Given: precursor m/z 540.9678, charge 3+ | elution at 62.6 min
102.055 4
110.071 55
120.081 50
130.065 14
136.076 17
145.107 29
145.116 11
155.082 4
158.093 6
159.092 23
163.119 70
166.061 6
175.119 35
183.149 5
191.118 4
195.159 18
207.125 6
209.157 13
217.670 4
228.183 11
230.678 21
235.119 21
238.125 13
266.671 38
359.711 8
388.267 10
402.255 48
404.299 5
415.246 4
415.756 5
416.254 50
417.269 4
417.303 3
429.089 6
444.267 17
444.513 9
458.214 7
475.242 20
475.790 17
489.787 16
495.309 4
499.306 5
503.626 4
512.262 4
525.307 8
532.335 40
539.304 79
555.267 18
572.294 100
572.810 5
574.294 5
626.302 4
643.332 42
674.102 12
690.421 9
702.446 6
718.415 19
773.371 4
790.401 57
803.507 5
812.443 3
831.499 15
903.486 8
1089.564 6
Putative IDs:
* (itraq4)-K(itraq4)DWLFAPHYR (confidence 99%)
Molecular formula: C73[13C]6H113N19[15N]2O16
Calculated mass: 1619.8816 Da
Error: -0.0 ppm
Explained intensity: 61%
Cleavages seen: 8 of 9
From protein: 26S proteasome non-ATPase regulatory subunit 6 (PSMD6, Q15008)
Location: 284-293
Order taken from the database: H8-Y9
Assignments: 110.07: immonium H, 120.08: immonium F, 136.08: immonium Y, 158.09: y1-NH3, 159.09: immonium W, 175.12: y1, 207.13: internal PH-CO, 209.16: b1^2, 235.12: internal PH, 238.13: y3^2, 266.67: b2^2, 359.71: b3^2, 416.25: b4^2, 417.30: b1, 458.21: y3-NH3, 475.24: y3, 489.79: b5^2, 525.31: b6^2, 532.34: b2, 555.27: y4-NH3, 572.29: y4, 626.30: y5-NH3, 643.33: y5, 690.42: a3, 718.42: b3, 773.37: y6-NH3, 790.40: y6, 803.51: a4, 831.50: b4, 903.49: y7, 1089.56: y8

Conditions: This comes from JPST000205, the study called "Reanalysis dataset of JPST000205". This sample is of Homo sapiens origin. Conditions of this sample: strain: HCT116; material: cells; health: colorectal cancer; itraq mix: metastatic clone (116, 117) vs non-metastatic parent clone (114, 115). For digestion, trypsin was used. Run on LTQ Orbitrap Velos.